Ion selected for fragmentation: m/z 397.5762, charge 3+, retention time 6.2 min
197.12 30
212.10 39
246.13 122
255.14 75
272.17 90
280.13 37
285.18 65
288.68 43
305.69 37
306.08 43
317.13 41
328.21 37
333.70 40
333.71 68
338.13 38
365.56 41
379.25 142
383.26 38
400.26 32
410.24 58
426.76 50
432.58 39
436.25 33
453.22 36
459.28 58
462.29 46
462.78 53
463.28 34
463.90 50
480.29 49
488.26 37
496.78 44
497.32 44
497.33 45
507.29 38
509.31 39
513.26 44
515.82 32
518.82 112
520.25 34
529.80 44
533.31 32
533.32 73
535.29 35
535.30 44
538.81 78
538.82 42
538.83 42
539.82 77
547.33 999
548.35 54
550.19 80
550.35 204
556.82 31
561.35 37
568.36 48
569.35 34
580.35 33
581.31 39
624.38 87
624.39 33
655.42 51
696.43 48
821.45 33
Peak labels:
y10(2+)	547.33
y9(2+)	518.82
y2	272.17
y2-NH3	255.14
y7(2+)	426.76
y4-NH3	480.29
y5	568.36
y6	696.43
y8(2+)	462.29
y4	497.32
y10-NH3(2+)	538.82
y3	400.26
Best match: PGLARQAPKPR
Confidence: 0.99
Other possibilities: none close
Mass error: +2.0 ppm
Intensity explained: 38%
Backbone bonds with an ion: 9 of 10
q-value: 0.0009
Protein match: Dermcidin (DCD, P81605)
Protein's organism: Homo sapiens
Measured neutral mass: 1189.707 Da

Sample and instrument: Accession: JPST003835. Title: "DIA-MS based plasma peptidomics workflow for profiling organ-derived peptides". Organism(s): Mus musculus. The sample: material: plasma; extract: endogenous peptide extract. No protease step here; the peptides were measured undigested. Acquisition was done on timsTOF HT.